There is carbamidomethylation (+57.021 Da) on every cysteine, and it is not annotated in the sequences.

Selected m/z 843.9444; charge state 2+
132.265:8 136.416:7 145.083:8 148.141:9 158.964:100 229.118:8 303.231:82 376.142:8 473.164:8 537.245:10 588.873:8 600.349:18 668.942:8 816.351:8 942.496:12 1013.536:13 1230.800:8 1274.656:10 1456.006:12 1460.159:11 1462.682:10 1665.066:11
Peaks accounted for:
600.349  y5
942.496  y8
1013.536  y9
1274.656  y11
229.118  b2
Suggested sequence: IDIANFALNDPNTIR, 90%
Formula: C74H119N21O24
Intensity explained: 16%
Cleavages seen: 5 of 14
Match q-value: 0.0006
Protein's organism: Synechocystis sp.
Measured neutral mass: 1685.874 Da

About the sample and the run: The sample is from Synechocystis sp. PCC 6803. Proteins were cut into peptides with trypsin. Instrument used: Q Exactive HF.